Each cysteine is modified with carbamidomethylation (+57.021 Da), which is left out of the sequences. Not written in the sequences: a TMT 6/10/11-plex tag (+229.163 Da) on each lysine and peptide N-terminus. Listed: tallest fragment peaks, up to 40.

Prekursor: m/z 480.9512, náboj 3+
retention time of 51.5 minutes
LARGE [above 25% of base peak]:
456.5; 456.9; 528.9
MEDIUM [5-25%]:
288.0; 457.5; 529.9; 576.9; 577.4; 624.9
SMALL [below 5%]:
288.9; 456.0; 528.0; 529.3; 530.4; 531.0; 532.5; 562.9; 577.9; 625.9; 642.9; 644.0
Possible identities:
- LADLRPEEIR, probability 40%
Observed mass: 1439.832 Da
Peaks accounted for: 288.0 [y2], 456.5 [y7++], 528.0 [y4-H2O], 529.3 [b3], 576.9 [b8++], 624.9 [b9-H2O++]

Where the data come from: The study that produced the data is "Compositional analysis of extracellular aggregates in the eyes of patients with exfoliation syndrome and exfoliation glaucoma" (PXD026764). Species: Homo sapiens. Experimental condition: material: lens capsule; fraction: 23% acetonitrile elution step. For digestion, trypsin was used. Fragmentation was carried out by CID, with Orbitrap Fusion as the instrument. Fragments were measured at unit resolution, so match them within 0.5 m/z.